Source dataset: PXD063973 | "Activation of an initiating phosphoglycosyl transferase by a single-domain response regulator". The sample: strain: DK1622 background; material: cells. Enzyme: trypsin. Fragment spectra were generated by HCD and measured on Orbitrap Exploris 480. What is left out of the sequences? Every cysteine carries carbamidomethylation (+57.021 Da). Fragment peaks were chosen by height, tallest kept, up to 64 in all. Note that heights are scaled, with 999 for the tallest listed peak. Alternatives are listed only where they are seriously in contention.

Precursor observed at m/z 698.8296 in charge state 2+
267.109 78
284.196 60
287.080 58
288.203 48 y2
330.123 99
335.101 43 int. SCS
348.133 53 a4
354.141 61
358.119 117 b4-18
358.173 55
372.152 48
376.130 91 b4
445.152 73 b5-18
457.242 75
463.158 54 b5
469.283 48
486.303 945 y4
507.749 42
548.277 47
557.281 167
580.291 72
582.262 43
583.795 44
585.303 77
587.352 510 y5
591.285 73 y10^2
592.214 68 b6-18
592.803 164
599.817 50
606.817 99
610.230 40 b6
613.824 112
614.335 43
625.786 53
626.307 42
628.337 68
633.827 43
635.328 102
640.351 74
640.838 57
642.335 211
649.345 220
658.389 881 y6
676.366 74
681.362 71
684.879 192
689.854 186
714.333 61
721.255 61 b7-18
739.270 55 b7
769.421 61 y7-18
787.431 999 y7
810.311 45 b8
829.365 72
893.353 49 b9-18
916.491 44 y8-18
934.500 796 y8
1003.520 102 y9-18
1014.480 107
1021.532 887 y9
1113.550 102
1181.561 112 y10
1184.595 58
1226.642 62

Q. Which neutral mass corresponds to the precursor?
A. Take the m/z, subtract 1.00728, multiply what remains by 2, and you get 1395.645 Da.

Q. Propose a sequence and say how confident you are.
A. AGSCSFEATPTLR (firm)

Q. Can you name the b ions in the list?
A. b4, b5, b6, b7 and b8.